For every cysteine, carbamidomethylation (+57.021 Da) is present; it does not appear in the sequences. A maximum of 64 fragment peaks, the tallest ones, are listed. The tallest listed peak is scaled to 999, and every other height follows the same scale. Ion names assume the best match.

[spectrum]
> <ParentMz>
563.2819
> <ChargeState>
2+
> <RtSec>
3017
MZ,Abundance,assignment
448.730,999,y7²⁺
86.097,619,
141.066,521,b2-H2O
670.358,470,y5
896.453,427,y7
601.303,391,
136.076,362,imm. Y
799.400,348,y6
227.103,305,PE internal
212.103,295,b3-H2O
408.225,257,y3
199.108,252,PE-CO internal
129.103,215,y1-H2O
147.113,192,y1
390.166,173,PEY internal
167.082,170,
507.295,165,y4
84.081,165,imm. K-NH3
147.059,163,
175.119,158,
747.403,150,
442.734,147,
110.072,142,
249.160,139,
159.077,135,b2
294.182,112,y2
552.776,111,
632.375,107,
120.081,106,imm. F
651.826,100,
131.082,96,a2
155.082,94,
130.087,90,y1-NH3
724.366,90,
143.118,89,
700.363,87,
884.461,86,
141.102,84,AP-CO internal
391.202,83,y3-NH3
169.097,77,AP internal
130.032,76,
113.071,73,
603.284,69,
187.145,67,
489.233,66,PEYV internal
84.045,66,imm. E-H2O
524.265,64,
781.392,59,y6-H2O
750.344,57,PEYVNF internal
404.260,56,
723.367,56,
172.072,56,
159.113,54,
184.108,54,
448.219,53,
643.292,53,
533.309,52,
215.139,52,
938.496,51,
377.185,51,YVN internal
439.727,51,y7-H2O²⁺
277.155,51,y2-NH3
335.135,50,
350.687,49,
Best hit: GTAPEYVNFK (0.99)
Modified residues: none
Elemental formula: C52H76N12O16
Mass error: -0.9 ppm
Backbone bonds with an ion: 8 of 9
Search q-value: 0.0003
From protein: YARHG domain-containing protein (PBR_0857, D8E0N2)
Residues: 228-237
Taxon: Segatella baroniae
Residues the ladder does not order: G1-T2

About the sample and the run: The biological material was derived from Segatella baroniae B14. Recorded for this sample: strain: B14; material: cells; medium: M2-B. Proteolysis: trypsin. For these measurements the instrument was Q Exactive HF and fragmentation was done by HCD.